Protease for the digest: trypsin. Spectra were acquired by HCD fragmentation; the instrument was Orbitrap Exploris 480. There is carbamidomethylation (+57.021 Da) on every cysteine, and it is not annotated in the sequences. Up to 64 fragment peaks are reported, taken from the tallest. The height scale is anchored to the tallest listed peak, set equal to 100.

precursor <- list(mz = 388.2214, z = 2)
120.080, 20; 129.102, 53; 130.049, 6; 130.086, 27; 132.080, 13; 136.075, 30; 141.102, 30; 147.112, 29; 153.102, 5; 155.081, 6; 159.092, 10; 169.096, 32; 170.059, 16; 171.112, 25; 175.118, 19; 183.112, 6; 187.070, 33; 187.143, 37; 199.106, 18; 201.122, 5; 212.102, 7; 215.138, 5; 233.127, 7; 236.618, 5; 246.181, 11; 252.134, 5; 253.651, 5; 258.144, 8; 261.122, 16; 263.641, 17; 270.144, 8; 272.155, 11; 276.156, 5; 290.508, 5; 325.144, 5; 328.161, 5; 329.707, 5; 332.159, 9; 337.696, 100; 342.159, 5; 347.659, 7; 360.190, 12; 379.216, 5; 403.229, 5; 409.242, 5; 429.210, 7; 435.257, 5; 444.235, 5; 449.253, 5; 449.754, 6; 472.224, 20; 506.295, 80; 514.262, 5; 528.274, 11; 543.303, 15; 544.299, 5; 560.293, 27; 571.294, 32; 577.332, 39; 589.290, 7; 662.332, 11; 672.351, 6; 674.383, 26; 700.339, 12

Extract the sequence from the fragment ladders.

Precursor (2+) at m/z 388.2214: neutral mass 774.428 Da.

y ions read from the C-terminal end; the starting point is water plus a proton (19.018):
y1 147.112: +128.094 = K
y2 246.181: +99.069 = V
y3 409.242: +163.061 = Y
y4 506.295: +97.053 = P
y5 577.332: +71.037 = A
y6 674.383: +97.051 = P
The last y ion falls 101.05 short of MH+, which corresponds to T

b series, read from the N-terminus, starting from a proton (1.007):
b2 199.106: +198.099 = a gap that may be P + T (this step gives no order)
b3 270.144: +71.038 = A

Peptide match TPAPYVK; calc. mass 774.428 Da.

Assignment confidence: 0.99
Assigned peaks:
  129.10 y(1)-18
  130.09 y(1)-17
  136.08 Imm-Y
  141.10 PA-28 internal
  147.11 y(1)
  169.10 PA internal
  171.11 a(2)
  199.11 b(2)
  233.13 PY-28 internal
  246.18 y(2)
  252.13 b(3)-18
  253.65 y(4)(2+)
  261.12 PY internal
  270.14 b(3)
  332.16 APY internal
  337.70 y(6)(2+)
  360.19 PYV internal
  379.22 parent-18(2+)
  409.24 y(3)
  429.21 PAPY internal
  506.30 y(4)
  577.33 y(5)
  674.38 y(6)